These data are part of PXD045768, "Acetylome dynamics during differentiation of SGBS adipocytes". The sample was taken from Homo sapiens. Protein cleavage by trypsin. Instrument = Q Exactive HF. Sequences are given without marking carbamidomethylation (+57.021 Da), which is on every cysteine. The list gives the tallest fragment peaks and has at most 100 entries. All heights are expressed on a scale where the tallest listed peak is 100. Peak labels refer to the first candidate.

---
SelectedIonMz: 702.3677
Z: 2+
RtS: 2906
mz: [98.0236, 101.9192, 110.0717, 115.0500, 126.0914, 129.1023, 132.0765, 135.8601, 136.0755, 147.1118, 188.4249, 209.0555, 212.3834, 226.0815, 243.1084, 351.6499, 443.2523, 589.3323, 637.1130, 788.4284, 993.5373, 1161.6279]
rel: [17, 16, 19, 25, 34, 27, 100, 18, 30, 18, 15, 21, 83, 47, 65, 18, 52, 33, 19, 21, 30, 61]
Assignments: y1-H2O at 129.1023 | y1 at 147.1118 | b2-NH3 at 226.0815 | b2 at 243.1084 | y6 at 589.3323 | y10 at 993.5373 | y12 at 1161.6279
Candidate sequences:
1) NQPASFAVSLNGAK | high, 90%
Observed mass: 1402.721 Da | Order not fixed by the main ion series: N1-Q2, P3-A4, S5-V8, S9-A13